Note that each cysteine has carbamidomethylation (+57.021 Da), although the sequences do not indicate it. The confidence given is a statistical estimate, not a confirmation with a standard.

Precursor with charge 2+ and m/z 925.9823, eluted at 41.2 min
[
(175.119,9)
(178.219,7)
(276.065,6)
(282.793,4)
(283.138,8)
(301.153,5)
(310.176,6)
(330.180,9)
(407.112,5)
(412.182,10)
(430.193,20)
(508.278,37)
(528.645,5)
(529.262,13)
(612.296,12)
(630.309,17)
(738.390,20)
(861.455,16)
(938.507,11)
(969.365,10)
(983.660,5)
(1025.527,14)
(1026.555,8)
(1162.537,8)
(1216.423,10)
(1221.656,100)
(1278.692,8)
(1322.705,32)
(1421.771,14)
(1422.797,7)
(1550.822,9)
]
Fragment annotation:
175.119 → y(1)
283.138 → b(3)-H2O
301.153 → b(3)
412.182 → b(4)-H2O
430.193 → b(4)
529.262 → b(5)
612.296 → b(6)-H2O
630.309 → b(6)
738.390 → y(6)
938.507 → y(8)
1221.656 → y(11)
1322.705 → y(12)
1421.771 → y(13)
1550.822 → y(14)
Proposed sequence: DGKEVTPVSSIPVETHR - near certain
Elemental formula: C79H131N23O28
Calculated monoisotopic mass: 1849.9534 Da
Precursor error: -1.8 ppm
Share of listed intensity explained: 63%
Backbone bonds with an ion: 7 of 16
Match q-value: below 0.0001
Protein's organism: Homo sapiens
Precursor neutral mass: 1849.950 Da
Residues whose order the peaks leave open: D1-K3, P7-S9, S10-I11, P12-H16

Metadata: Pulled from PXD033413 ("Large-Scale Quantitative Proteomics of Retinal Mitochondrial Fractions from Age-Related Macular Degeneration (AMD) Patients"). Biological source: Homo sapiens. Experimental condition: material: retinal pigment epithelium, organelle-enriched fraction; clinical group: early AMD (Minnesota Grading System stage 2). Enzyme used for proteolysis: trypsin. Tandem mass spectra were obtained on Orbitrap Fusion Lumos.